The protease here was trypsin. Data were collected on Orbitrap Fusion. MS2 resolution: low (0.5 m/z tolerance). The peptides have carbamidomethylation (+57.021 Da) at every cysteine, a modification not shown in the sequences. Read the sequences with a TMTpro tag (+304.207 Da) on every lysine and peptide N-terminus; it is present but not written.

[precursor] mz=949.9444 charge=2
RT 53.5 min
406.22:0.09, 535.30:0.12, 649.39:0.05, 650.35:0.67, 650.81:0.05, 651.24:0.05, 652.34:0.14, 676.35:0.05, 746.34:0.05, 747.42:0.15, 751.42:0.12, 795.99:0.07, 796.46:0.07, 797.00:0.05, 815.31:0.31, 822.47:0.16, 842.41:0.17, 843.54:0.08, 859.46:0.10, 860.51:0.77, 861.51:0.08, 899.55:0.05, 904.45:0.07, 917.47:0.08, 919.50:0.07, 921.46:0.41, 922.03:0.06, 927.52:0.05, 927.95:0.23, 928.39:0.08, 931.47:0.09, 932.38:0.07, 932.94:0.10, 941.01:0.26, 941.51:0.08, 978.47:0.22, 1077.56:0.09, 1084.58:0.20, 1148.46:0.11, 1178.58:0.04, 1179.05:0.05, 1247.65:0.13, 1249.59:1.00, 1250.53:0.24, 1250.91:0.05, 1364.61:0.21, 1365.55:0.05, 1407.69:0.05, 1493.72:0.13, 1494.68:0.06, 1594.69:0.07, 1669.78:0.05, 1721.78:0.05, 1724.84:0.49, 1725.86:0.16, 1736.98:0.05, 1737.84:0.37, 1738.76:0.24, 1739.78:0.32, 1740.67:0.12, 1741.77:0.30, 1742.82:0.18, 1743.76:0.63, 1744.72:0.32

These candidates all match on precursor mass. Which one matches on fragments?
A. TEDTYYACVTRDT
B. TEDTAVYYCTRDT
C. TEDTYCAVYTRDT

TEDTAVYYCTRDT (B). Matched b and y ions by option: 12 for A, 18 for B and 10 for C.

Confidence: firm, 99%
Ions assigned:
406.22  b1
535.30  b2
650.35  b3
652.34  y5
747.42  y12^2
751.42  b4
815.31  y6
822.47  b5
904.45  b6-17
921.46  b6
941.01  parent-18^2
978.47  y7
1077.56  y8
1084.58  b7
1148.46  y9
1247.65  b8
1249.59  y10
1250.53  y10 M+1
1364.61  y11
1365.55  y11 M+1
1407.69  b9
1493.72  y12
1494.68  y12 M+1